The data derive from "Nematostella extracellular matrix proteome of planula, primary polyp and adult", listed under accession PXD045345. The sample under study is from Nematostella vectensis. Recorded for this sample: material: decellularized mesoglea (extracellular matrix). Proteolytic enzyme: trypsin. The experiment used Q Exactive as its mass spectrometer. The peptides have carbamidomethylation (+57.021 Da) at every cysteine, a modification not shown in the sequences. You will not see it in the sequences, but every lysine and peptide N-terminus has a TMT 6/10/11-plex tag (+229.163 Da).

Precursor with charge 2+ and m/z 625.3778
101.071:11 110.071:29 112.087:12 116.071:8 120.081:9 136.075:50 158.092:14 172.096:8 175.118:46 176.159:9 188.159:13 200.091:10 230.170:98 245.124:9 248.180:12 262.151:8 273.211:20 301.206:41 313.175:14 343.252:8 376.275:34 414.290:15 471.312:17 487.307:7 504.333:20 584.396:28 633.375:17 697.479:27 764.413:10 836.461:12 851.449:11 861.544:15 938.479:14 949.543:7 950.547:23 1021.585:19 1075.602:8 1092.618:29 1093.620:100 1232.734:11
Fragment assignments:
mz,ion
175.118,y1 +R
262.151,y2 +S
836.461,y7
949.543,y8 +I
301.206,b1 +A
414.290,b2 +I
471.312,b3 +G
584.396,b4 +L
697.479,b5 +L
158.092,y1-NH3
245.124,y2-NH3
273.211,a1
101.071,immonium Q
112.087,immonium R-NH3
136.075,immonium Y
230.170,intact tag
Leading candidate: AIGLLYQSR
Match probability: 0.99
PTMs: only the fixed ones; Formula: C54[13C]4H97N14[15N]O15; Calculated monoisotopic mass: 1248.7393 Da; Precursor mass error: +1.4 ppm; Intensity explained: 49%; Cleavages seen: 7 of 8; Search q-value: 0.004; Termini: one end was not made by the enzyme